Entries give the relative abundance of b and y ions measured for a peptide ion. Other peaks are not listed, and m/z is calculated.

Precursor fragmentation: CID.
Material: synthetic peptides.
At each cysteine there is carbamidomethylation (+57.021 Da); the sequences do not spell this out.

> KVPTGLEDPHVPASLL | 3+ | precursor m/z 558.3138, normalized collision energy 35
163.12   1 b3(2+)
228.17   1 b2
242.15   1 b5(2+)
245.19   3 y2
298.69   1 b6(2+)
325.22   1 b3
332.22   1 y3
363.21   1 b7(2+)
403.26   1 y4
417.25   2 y8(2+)
420.73   1 b8(2+)
426.27   1 b4
469.25   1 b9(2+)
474.76   1 y9(2+)
483.29   1 b5
500.31   3 y5
537.78   2 b10(2+)
539.28   2 y10(2+)
587.32   5 b11(2+)
595.82   1 y11(2+)
596.38   1 b6
599.38   1 y6
624.34   1 y12(2+)
635.84   1 b12(2+)
671.36   6 b13(2+)
714.88   51 b14(2+)
723.39   1 y14(2+)
725.42   1 b7
736.44   1 y7
771.42   100 b15(2+)
833.49   1 y8
840.45   4 b8
937.50   1 b9
948.51   1 y9
1074.56   1 b10
1077.56   1 y10
1173.63   1 b11
1190.64   1 y11

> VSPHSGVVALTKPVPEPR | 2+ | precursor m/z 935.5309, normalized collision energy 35
272.17   9 y2
401.21   1 y3
421.22   3 b4
474.27   1 b10(2+)
498.27   20 y4
508.25   4 b5
554.33   1 y10(2+)
565.27   5 b6
597.34   3 y5
603.86   1 y11(2+)
637.37   3 b13(2+)
653.40   3 y12(2+)
664.34   17 b7
694.39   75 y6
725.42   13 y14(2+)
735.43   6 b15(2+)
763.41   21 b8
793.95   8 y15(2+)
822.48   38 y7
834.45   30 b9
842.48   100 y16(2+)
848.48   5 b17(2+)
886.00   19 y17(2+)
923.53   29 y8
947.53   17 b10
1036.61   19 y9
1048.58   18 b11
1107.65   47 y10
1176.67   27 b12
1206.72   40 y11
1273.73   4 b13
1305.79   10 y12
1362.81   24 y13
1372.79   14 b14
1449.84   15 y14
1469.85   1 b15
1586.90   4 y15
1598.89   23 b16
1695.94   1 b17

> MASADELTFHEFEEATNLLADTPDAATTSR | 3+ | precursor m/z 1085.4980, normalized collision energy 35
361.15   1 b4
361.18   1 y7(2+)
363.20   3 y3
409.70   1 y8(2+)
460.23   1 y9(2+)
464.25   11 y4
476.18   1 b5
535.28   7 y5
552.24   1 b10(2+)
553.26   1 y11(2+)
605.22   1 b6
606.32   13 y6
609.80   1 y12(2+)
616.77   1 b11(2+)
666.34   1 y13(2+)
690.30   3 b12(2+)
718.31   1 b7
721.35   5 y7
723.37   2 y14(2+)
754.82   2 b13(2+)
773.89   1 y15(2+)
809.41   1 y16(2+)
818.40   100 y8
819.34   29 b14(2+)
819.36   29 b8
854.86   9 b15(2+)
905.39   4 b16(2+)
919.45   41 y9
938.45   3 y18(2+)
962.41   14 b17(2+)
966.42   5 b9
1011.98   2 y19(2+)
1018.95   99 b18(2+)
1034.47   73 y10
1075.49   16 b19(2+)
1076.51   4 y20(2+)
1103.48   11 b10
1105.51   69 y11
1111.01   42 b20(2+)
1145.04   1 y21(2+)
1219.05   81 b22(2+)
1232.53   3 b11
1267.57   4 b23(2+)
1269.09   3 y23(2+)
1325.09   9 b24(2+)
1325.64   5 y24(2+)
1331.68   7 y13
1379.59   4 b12
1390.16   1 y25(2+)
1445.72   4 y14
1447.67   4 y26(2+)
1483.19   1 y27(2+)
1508.64   4 b13
1526.70   1 y28(2+)
1546.77   2 y15
1562.22   1 y29(2+)
1617.81   1 y16
1637.68   5 b14
1708.72   5 b15
1746.85   1 y17
1809.76   4 b16
1923.81   2 b17

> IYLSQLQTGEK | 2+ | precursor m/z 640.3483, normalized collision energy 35
276.16   2 y2
277.15   44 b2
333.18   8 y3
338.19   1 y6(2+)
390.24   18 b3
402.22   1 y7(2+)
434.22   24 y4
445.73   1 y8(2+)
477.27   5 b4
502.27   25 y9(2+)
562.28   25 y5
583.81   13 y10(2+)
605.33   14 b5
675.37   34 y6
718.41   13 b6
803.43   21 y7
846.47   11 b7
890.46   91 y8
947.52   5 b8
1003.54   100 y9
1004.54   28 b9
1133.58   10 b10
1166.61   4 y10

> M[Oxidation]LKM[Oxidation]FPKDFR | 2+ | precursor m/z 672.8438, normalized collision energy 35
261.13   2 b2
322.19   100 y2
331.68   1 y5(2+)
342.17   2 b5(2+)
389.22   3 b3
405.22   1 y6(2+)
437.21   4 y3
478.74   2 y7(2+)
512.25   1 b8(2+)
536.26   2 b4
542.78   8 y8(2+)
565.31   3 y4
585.79   1 b9(2+)
599.33   3 y9(2+)
662.36   12 y5
683.33   3 b5
780.38   1 b6
809.43   11 y6
908.47   2 b7
956.47   12 y7
1023.50   59 b8
1084.56   2 y8
1170.57   2 b9
1197.64   1 y9

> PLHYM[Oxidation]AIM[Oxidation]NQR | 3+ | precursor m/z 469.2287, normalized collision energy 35
175.12   2 y1
209.11   1 y3(2+)
211.14   1 b2
256.14   1 b4(2+)
282.63   6 y4(2+)
303.18   3 y2
329.65   13 b5(2+)
339.17   9 y5(2+)
348.20   5 b3
365.17   27 b6(2+)
374.69   4 y6(2+)
417.22   30 y3
421.72   21 b7(2+)
448.21   85 y7(2+)
495.23   12 b8(2+)
511.27   3 b4
529.74   10 y8(2+)
552.25   1 b9(2+)
564.26   100 y4
598.27   7 y9(2+)
616.28   2 b10(2+)
654.81   5 y10(2+)
658.30   5 b5
677.34   7 y5
729.34   29 b6
748.38   7 y6
842.42   5 b7
895.41   1 y7
989.46   1 b8
1058.48   1 y8
1103.50   1 b9

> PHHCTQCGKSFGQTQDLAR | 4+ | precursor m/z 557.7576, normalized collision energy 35
175.12   9 y1
178.07   1 b4(3+)
180.12   1 y3(2+)
235.12   21 b2
246.16   9 y2
301.67   5 y5(2+)
352.19   15 y6(2+)
359.24   40 y3
369.49   2 b9(3+)
372.18   15 b3
381.16   33 b6(2+)
398.50   5 b10(3+)
416.22   5 y7(2+)
417.55   7 y11(3+)
436.56   14 y12(3+)
444.73   20 y8(2+)
447.53   16 b11(3+)
461.18   24 b7(2+)
466.53   12 b12(3+)
474.27   100 y4
489.69   15 b8(2+)
489.91   22 y13(3+)
509.22   38 b13(3+)
532.59   25 y14(3+)
542.90   70 b14(3+)
553.73   3 b9(2+)
566.27   4 y15(3+)
585.59   44 b15(3+)
597.25   2 b10(2+)
602.33   51 y5
619.62   22 y16(3+)
623.93   43 b16(3+)
625.83   8 y11(2+)
633.26   5 b5
654.34   22 y12(2+)
661.62   28 b17(3+)
670.78   15 b11(2+)
685.30   8 b18(3+)
699.30   12 b12(2+)
703.37   32 y6
734.35   30 y13(2+)
761.31   14 b6
763.32   88 b13(2+)
831.43   7 y7
848.91   2 y15(2+)
877.88   3 b15(2+)
888.45   4 y8
935.39   6 b16(2+)
997.45   1 y17(2+)
1250.65   1 y11

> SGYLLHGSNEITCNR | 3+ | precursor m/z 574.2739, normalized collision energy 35
175.12   1 y1
225.10   1 y3(2+)
275.62   10 y4(2+)
289.16   3 y2
308.12   5 b3
332.17   8 y5(2+)
336.18   1 b6(2+)
364.69   1 b7(2+)
396.69   1 y6(2+)
408.21   1 b8(2+)
421.21   3 b4
449.19   21 y3
453.71   2 y7(2+)
465.23   4 b9(2+)
497.22   1 y8(2+)
525.74   2 y9(2+)
529.75   34 b10(2+)
534.29   3 b5
550.24   100 y4
586.29   24 b11(2+)
594.26   5 y10(2+)
636.81   17 b12(2+)
650.81   12 y11(2+)
663.32   24 y5
671.35   3 b6
707.35   19 y12(2+)
716.83   1 b13(2+)
728.37   1 b7
773.85   1 b14(2+)
788.88   14 y13(2+)
792.37   4 y6
815.40   3 b8
817.39   2 y14(2+)
906.41   1 y7
929.45   3 b9
993.44   1 y8
1050.46   1 y9
1058.49   23 b10
1171.57   3 b11
1272.62   1 b12

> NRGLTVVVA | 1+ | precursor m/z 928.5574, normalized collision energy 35
271.15   6 b2
288.19   1 y3
328.17   1 b3
387.26   1 y4
441.26   3 b4
488.31   2 y5
542.30   7 b5
601.39   2 y6
641.37   13 b6
658.41   2 y7
740.44   34 b7
814.51   7 y8
839.51   100 b8

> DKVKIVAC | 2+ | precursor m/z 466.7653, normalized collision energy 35
179.05   72 y1
236.15   1 b4(2+)
244.13   19 b2
250.09   48 y2
292.69   1 b5(2+)
295.67   1 y5(2+)
342.23   1 b6(2+)
343.20   23 b3
345.20   1 y6(2+)
349.15   10 y3
377.74   3 b7(2+)
409.25   83 y7(2+)
471.29   2 b4
584.38   15 b5
590.33   59 y5
683.45   47 b6
689.40   100 y6
754.48   87 b7
817.50   1 y7

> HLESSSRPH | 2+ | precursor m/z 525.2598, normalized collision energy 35
156.08   42 y1
234.12   1 b4(2+)
251.15   8 b2
253.13   54 y2
292.15   2 y5(2+)
321.15   2 b6(2+)
335.67   3 y6(2+)
380.19   7 b3
399.20   10 b7(2+)
400.19   7 y7(2+)
409.23   9 y3
447.73   28 b8(2+)
456.73   44 y8(2+)
467.22   13 b4
496.26   19 y4
554.26   14 b5
641.29   12 b6
670.33   7 y6
797.39   100 b7
799.37   5 y7
894.44   45 b8
912.45   7 y8

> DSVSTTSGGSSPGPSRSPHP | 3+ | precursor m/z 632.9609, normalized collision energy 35
203.07   1 b2
219.11   1 y4(2+)
253.13   1 y2
297.16   1 y5(2+)
302.13   5 b3
350.18   1 y3
389.17   4 b4
389.20   4 y7(2+)
417.71   1 y8(2+)
437.21   1 y4
466.24   7 y9(2+)
490.21   2 b5
509.76   3 y10(2+)
581.78   5 y12(2+)
591.26   4 b6
610.29   40 y13(2+)
653.81   23 y14(2+)
678.29   2 b7
680.35   1 y6
704.33   30 y15(2+)
735.32   1 b8
754.86   27 y16(2+)
774.35   1 b17(2+)
777.40   1 y7
792.34   1 b9
798.37   100 y17(2+)
822.88   1 b18(2+)
834.42   1 y8
847.91   18 y18(2+)
879.37   1 b10
891.41   3 b19(2+)
891.42   3 y19(2+)
931.47   1 y9
966.40   1 b11
1018.51   1 y10
1063.45   1 b12
1120.48   1 b13